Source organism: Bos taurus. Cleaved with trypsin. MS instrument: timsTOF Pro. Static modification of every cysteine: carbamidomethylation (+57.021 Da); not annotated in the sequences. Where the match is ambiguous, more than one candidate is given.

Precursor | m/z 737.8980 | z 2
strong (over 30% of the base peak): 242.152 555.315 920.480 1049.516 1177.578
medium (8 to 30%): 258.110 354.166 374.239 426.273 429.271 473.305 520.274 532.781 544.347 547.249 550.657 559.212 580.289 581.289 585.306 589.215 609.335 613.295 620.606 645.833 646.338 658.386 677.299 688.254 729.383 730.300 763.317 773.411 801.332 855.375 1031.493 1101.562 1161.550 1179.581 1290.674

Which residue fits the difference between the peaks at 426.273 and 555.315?
Gap: 129.042 | Match: glutamate (E) | Residue mass: 129.043

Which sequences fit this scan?
ALLQEFDNAVLNK
Probability correct: 99%

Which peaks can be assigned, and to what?
y3 at 374.239; y4 at 473.305; y5 at 544.347; y6 at 658.386; y7 at 773.411; y8 at 920.480; y9 at 1049.516; y10 at 1177.578; y11 at 1290.674; y11 2+ at 645.833; b4 at 426.273; b5 at 555.315; b10 at 1101.562; y10-H2O 2+ at 580.289; precursor-NH3 2+ at 729.383; y11 2+ iso1 at 646.338

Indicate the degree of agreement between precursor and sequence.
The theoretical value, m/z 737.8986, yields a relative error of -0.9 ppm.

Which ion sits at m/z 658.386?
The signal at m/z 658.386 is annotated y6: the last 6 residues (NAVLNK), charge 1+.

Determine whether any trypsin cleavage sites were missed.
There are none.